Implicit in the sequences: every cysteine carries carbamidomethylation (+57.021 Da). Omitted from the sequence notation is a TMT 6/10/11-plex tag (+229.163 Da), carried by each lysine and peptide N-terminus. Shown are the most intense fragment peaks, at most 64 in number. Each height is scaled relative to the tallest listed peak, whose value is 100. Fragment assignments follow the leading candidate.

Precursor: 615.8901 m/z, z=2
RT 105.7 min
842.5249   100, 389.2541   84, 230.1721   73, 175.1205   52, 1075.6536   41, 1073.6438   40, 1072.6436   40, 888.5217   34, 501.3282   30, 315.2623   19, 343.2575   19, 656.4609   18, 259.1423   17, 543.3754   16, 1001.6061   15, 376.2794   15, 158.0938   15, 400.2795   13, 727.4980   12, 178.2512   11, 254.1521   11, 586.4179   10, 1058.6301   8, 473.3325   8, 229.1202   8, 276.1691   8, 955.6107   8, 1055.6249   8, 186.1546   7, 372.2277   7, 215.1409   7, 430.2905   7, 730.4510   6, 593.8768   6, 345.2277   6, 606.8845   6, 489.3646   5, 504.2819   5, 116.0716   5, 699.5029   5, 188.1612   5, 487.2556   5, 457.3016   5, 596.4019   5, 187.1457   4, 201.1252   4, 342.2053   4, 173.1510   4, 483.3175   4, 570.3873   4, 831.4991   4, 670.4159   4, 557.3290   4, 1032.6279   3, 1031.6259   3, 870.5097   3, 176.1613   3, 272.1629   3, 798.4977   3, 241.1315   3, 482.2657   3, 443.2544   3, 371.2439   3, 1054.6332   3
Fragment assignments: 175.1205 = y1 +R | 276.1691 = y2 +T | 389.2541 = y3 +L | 504.2819 = y4 +D | 730.4510 = y6 +LI | 831.4991 = y7 +T | 888.5217 = y8 +G | 343.2575 = b1 +L | 400.2795 = b2 +G | 501.3282 = b3 +T | 727.4980 = b5 +LI | 842.5249 = b6 +D | 955.6107 = b7 +L | 158.0938 = y1-NH3 | 259.1423 = y2-NH3 | 371.2439 = y3-H2O | 372.2277 = y3-NH3 | 487.2556 = y4-NH3 | 870.5097 = y8-H2O | 483.3175 = b3-H2O | 596.4019 = b4-H2O | 315.2623 = a1 | 473.3325 = a3 | 699.5029 = a5 | 606.8845 = parent-H2O^2+ | 187.1457 = int(TL-CO) | 201.1252 = int(ID-CO) | 215.1409 = int(TL) | 229.1202 = int(ID) | 254.1521 = int(GTL-H2O) | 272.1629 = int(GTL) | 342.2053 = int(LID) | 443.2544 = int(TLID) | 230.1721 = whole tag
Shortlist: {"LGTLIDLTR": "near certain"}
PTMs: only the fixed ones | Elemental formula: C52[13C]4H100N13[15N]O16 | Error: +8.9 ppm | Intensity explained: 66% | Bonds covered: 7 of 8 | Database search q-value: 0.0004 | Protein's organism: Desulfitobacterium hafniense | Measured neutral mass: 1229.766 Da | Order taken from the database: none

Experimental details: The sample material stems from Desulfitobacterium hafniense DCB-2. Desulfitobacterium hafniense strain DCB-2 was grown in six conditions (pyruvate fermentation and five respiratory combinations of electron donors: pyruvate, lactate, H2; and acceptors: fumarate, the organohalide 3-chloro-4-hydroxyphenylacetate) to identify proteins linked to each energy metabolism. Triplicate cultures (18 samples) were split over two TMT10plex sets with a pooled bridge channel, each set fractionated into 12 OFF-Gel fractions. Recorded for this sample: strain: DCB-2; material: cells; extract: OFF-Gel peptide fraction; fraction: 06. The protease here was trypsin. Acquisition details: instrument Orbitrap Fusion Lumos, fragmentation HCD.